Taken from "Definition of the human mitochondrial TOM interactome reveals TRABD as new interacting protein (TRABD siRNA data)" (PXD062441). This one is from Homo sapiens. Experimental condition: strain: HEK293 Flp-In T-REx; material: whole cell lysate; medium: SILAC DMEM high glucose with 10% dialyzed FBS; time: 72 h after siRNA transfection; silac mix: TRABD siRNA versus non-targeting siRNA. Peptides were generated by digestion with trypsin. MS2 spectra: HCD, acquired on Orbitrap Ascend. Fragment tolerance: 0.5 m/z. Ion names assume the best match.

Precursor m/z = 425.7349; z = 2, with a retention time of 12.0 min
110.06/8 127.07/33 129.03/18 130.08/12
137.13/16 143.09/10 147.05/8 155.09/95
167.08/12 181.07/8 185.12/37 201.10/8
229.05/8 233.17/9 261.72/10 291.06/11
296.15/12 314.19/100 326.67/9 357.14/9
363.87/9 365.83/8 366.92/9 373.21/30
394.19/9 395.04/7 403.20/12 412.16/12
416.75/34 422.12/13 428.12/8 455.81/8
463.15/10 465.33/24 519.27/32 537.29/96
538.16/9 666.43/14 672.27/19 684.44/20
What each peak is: {"y1+": 185.12, "y2+": 314.19, "y6+": 684.44, "b5+": 537.29, "b6+": 666.43, "y1-H2O+": 167.08, "y2-H2O+": 296.15, "y3-NH3+": 412.16, "b5-H2O+": 519.27, "p-H2O++": 416.75, "b5+ iso1": 538.16}
Best hit: R[Label:13C(6)15N(4)]AALDER[Label:13C(6)15N(4)], near certain, 99%
Modifications: a heavy SILAC label on R1 and a heavy SILAC label on R7 | Chemical formula: C21[13C]12H59N5[15N]8O12 | Bond coverage: 3 of 6 | Protein: Scaffold attachment factor B1 (SAFB, Q15424) | Residues: 729-735 | Organism: Homo sapiens | Measured neutral mass: 849.455 Da | Residues whose order the peaks leave open: A2-D5